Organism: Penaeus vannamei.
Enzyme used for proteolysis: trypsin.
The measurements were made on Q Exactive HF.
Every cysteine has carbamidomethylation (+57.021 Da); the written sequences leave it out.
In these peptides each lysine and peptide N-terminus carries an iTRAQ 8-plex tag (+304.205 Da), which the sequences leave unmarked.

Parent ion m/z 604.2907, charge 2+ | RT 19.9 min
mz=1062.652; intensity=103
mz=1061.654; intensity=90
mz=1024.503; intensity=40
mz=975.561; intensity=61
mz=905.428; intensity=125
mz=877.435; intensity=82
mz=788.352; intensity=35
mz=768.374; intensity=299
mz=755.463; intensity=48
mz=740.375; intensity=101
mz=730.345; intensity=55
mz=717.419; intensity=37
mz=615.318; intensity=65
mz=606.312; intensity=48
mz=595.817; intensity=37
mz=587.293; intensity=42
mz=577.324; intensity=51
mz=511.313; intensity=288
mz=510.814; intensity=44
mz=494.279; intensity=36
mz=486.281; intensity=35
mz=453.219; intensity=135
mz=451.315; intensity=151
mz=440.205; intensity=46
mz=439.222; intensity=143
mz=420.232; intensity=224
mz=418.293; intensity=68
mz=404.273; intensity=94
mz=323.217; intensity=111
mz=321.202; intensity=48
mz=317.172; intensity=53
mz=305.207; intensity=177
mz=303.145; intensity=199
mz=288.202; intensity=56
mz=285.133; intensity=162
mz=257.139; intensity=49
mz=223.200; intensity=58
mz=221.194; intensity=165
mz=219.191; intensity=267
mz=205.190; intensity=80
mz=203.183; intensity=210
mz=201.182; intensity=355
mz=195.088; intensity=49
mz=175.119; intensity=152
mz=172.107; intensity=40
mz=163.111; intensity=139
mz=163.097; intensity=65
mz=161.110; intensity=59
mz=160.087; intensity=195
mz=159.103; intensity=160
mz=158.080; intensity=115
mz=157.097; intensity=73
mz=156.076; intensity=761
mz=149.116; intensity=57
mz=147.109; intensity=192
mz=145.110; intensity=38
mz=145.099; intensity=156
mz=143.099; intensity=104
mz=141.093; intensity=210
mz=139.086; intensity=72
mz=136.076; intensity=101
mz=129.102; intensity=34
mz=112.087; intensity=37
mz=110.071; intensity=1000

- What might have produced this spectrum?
  DGQYHFH
Match confidence: probable
Not ruled out: none found

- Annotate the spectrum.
  imm H: 110.071
imm Y: 136.076
y1: 156.076
y2-H2O: 285.133
y2: 303.145
b1: 420.232
y3: 440.205
b5++: 453.219
a3: 577.324
b4: 768.374
y6: 788.352
a5: 877.435
b5: 905.428

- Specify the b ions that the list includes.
  b1, b4 and b5.

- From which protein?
  Putative xanthine dehydrogenase-like (C7M84_017828, A0A3R7LTW6), residues 1520 to 1526.